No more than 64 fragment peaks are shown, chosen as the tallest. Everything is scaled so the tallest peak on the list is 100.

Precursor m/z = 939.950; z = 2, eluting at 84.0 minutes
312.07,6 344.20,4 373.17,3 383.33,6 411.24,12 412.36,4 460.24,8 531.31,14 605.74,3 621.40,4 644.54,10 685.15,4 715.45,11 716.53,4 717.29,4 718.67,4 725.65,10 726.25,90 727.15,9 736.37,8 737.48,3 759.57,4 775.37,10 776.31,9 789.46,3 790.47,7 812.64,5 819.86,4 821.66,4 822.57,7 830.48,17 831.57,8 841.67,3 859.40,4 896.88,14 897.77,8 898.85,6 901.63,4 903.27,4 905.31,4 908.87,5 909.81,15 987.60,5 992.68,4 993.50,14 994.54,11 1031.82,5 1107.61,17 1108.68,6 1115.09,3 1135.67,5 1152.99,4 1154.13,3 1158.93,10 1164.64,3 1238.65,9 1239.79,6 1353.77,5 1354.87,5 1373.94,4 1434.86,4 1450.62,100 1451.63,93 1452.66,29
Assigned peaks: y13 (1450.62), y13 13C (1451.63), y13 2+ (726.25), y10 (1107.61), y8 (830.48), y9 (993.50), y5 (531.31), b4-H2O (411.24), y7 (715.45), y9 13C (994.54), y6 (644.54), y14 2+ (775.37), y11 (1238.65), y8 13C (831.57), y4 (460.24), y11 13C (1239.79), y10 13C (1108.68), y12 13C (1354.87), y12 (1353.77), y7 13C (716.53), b4-H2O 13C (412.36), y3 (373.17), b10 (1164.64)
Putative IDs:
1) LESVPDMNYDALASTPR [high]
Elemental formula: C80H127N21O29S
Calculated monoisotopic mass: 1877.8829 Da
Intensity explained: 64%
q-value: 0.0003

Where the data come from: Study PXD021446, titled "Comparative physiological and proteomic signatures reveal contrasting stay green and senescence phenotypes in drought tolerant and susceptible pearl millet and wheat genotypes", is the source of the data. Species listed for the study: Triticum aestivum and [Pennisetum] glaucum subsp. monodii. Experimental condition: extract: total protein, SDS-PAGE pre-fractionated, in-gel tryptic digest. Digestion protease: trypsin. Peptides were fragmented with CID and the spectra were recorded on LTQ Orbitrap Elite. Fragments were measured at unit resolution, so match them within 0.5 m/z.